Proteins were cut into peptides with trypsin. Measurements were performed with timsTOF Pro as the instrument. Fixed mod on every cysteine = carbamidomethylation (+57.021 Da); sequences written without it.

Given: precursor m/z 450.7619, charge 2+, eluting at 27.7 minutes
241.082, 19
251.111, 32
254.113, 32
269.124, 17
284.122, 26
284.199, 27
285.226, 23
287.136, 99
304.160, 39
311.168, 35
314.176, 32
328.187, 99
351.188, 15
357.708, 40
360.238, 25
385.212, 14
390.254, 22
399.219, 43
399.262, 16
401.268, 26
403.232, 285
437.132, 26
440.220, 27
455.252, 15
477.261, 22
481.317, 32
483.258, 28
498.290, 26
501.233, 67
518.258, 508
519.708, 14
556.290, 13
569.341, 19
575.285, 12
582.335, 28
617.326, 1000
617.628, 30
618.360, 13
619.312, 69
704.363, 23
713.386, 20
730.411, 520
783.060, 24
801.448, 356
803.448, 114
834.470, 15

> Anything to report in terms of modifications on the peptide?
Modifications to report: none.

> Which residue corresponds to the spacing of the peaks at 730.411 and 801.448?
The step is 71.037; alanine (A) has residue mass 71.037 and matches it.

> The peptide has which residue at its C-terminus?
Arginine, written R.

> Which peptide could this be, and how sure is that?
VAIVDVER
Assignment confidence: 99%
Runners-up: -

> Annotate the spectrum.
284.199 [b3], 287.136 [y2-NH3], 304.160 [y2], 328.187 [internal-IVD], 403.232 [y3], 498.290 [b5], 501.233 [y4-NH3], 518.258 [y4], 617.326 [y5], 713.386 [y6-NH3], 730.411 [y6], 801.448 [y7]

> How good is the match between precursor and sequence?
The theoretical value, m/z 450.7611, yields a relative error of +1.8 ppm.